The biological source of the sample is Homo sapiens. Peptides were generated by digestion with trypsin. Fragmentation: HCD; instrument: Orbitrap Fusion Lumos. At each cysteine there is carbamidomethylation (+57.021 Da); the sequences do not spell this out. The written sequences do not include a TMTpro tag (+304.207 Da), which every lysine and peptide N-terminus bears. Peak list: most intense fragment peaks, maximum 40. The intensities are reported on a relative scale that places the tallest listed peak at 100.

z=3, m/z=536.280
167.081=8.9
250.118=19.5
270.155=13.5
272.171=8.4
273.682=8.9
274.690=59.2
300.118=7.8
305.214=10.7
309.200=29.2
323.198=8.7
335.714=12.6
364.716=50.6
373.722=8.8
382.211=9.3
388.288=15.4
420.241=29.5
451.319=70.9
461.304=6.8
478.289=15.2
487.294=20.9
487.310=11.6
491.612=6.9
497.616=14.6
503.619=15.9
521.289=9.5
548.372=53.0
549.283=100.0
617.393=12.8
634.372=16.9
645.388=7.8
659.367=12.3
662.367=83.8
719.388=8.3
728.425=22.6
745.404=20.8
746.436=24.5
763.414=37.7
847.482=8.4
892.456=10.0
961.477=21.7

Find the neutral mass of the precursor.
Neutral mass = 3 × (m/z − 1.00728) = 1605.818 Da.

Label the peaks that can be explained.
{"451.319": "y1 +K", "548.372": "y2 +P", "274.690": "y2²⁺", "420.241": "b1 +D", "549.283": "b2 +E", "662.367": "b3 +L", "763.414": "b4 +T", "892.456": "b5 +E", "617.393": "y3-H3PO4", "309.200": "y3-H3PO4²⁺", "746.436": "y4-H3PO4", "373.722": "y4-H3PO4²⁺", "847.482": "y5-H3PO4", "745.404": "b4-H2O", "961.477": "b6-H3PO4", "521.289": "a2", "634.372": "a3", "503.619": "p-H3PO4³⁺", "305.214": "cleaved tag"}

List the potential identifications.
DELTES[Phospho]PK
ID confidence: high, 99%

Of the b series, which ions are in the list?
b1, b2, b3, b4 and b5.

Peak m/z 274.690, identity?
The signal at m/z 274.690 corresponds to y2²⁺, namely the last 2 residues (PK), charge 2+.

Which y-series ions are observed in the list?
y1 and y2.